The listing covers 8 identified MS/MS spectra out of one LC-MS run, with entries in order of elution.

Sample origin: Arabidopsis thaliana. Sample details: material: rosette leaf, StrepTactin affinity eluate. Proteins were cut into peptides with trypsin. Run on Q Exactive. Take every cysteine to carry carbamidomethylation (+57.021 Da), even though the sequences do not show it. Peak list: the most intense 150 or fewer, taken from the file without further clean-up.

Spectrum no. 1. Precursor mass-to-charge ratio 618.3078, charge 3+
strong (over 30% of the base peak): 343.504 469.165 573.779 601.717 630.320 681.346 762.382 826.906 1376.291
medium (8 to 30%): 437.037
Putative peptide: SLEYTIYDKELHDAR - 0.90
Error: +0.7 ppm
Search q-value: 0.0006
What each peak is: 762.382 y12 2+ | 630.320 y10 2+ | 826.906 y13 2+ | 573.779 y9 2+

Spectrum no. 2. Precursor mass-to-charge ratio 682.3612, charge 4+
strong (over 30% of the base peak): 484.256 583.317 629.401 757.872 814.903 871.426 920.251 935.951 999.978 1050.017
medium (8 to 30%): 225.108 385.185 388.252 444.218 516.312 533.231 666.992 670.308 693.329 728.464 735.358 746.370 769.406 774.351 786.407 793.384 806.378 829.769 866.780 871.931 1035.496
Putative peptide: LQEHEHIAGERDVLNEQVLQLQK - 0.90
Error: +0.3 ppm
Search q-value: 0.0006
What each peak is: 935.951 b16 2+ | 999.978 b17 2+ | 871.426 b15 2+ | 629.401 y5 | 757.872 b13 2+ | 728.464 y6 | 666.992 b17 3+ | 774.351 b6 | 871.931 b15 2+ M+1 | 388.252 y3 | 516.312 y4 | 444.218 b7 2+

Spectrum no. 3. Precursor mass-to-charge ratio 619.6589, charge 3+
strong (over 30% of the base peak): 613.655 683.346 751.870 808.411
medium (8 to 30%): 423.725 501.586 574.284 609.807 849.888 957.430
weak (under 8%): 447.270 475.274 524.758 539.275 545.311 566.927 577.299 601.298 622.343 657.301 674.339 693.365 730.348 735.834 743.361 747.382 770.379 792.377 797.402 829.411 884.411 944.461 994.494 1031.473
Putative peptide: QLLHFAVSDVSDDVRR - 0.99
Error: +0.4 ppm
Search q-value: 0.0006
What each peak is: 613.655 p-H2O 3+ | 683.346 y12 2+ | 751.870 y13 2+ | 808.411 y14 2+ | 609.807 y11 2+ | 501.586 y13 3+ | 423.725 y7 2+ | 574.284 y10 2+ | 475.274 b4-NH3 | 524.758 y9 2+ | 994.494 b9-NH3 | 539.275 y14 3+ | 743.361 y13-NH3 2+ | 730.348 y6-NH3 | 601.298 y11-NH3 2+ | 1031.473 y9-NH3 | 693.365 b6-NH3 | 545.311 y4 | 944.461 y8-NH3 | 747.382 y6 | 829.411 y7-NH3 | 674.339 y12-H2O 2+ | 622.343 b5-NH3

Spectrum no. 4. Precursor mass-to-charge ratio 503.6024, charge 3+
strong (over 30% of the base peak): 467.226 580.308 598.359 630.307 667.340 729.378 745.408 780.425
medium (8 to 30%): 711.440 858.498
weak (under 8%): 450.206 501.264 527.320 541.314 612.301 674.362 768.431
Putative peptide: SGKVEEVLSLYER - 0.99
Error: -1.9 ppm
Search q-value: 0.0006
What each peak is: 667.340 y5 | 729.378 b7 | 630.307 b6 | 467.226 y3 | 780.425 y6 | 580.308 y4 | 501.264 b5 | 674.362 y11-NH3 2+ | 612.301 b6-H2O

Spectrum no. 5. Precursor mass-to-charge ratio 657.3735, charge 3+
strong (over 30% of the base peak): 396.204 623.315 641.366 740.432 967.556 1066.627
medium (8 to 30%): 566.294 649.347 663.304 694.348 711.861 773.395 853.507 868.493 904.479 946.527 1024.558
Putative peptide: GLKENVVLGGVIPAGTGFNK - 0.90
Error: -0.5 ppm
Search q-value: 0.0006
What each peak is: 1066.627 b11 | 967.556 b10 | 396.204 y8 2+ | 623.315 y6 | 641.366 b6 | 740.432 b7 | 773.395 y8-H2O | 904.479 y9 | 694.348 y7 | 853.507 b8 | 566.294 y5

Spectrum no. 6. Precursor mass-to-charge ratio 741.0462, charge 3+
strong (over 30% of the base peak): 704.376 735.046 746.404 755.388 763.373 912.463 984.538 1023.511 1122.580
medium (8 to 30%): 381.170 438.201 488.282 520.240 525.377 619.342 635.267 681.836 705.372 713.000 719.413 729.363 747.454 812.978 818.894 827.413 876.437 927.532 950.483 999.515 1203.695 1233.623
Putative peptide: QPTAGLQFQQVFLKDTDER - 0.90
Error: -0.3 ppm
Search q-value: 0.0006
What each peak is: 1023.511 y8 | 735.046 p-H2O 3+ | 763.373 y6 | 912.463 y15 2+ | 1122.580 y9 | 1233.623 y10-NH3 | 635.267 y5 | 438.201 b5-NH3 | 876.437 y7 | 950.483 b17-H2O 2+ | 381.170 b4-NH3 | 520.240 y4 | 818.894 y13-NH3 2+ | 827.413 y13 2+

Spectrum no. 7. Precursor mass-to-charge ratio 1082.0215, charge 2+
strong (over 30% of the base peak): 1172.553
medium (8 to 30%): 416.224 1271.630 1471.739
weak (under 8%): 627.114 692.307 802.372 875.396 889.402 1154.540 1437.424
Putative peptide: FMEANVSLVPSVSPSSDPSGR - 0.90
Error: -1.4 ppm
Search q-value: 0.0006
What each peak is: 1172.553 y12 | 1471.739 y15 | 1271.630 y13 | 416.224 y4 | 802.372 y8 | 889.402 y9 | 1154.540 y12-H2O | 692.307 b6 | 875.396 b8-NH3

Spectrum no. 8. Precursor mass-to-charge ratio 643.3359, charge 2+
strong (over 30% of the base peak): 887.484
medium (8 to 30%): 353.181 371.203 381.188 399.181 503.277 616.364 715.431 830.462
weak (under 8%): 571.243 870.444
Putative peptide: (pyro)-QSTVGDVINELK - 0.90
Error: +0.9 ppm
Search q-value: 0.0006
What each peak is: 887.484 y8 | 503.277 y4 | 830.462 y7 | 715.431 y6 | 616.364 y5 | 399.181 b4 | 571.243 b6 | 870.444 y8-NH3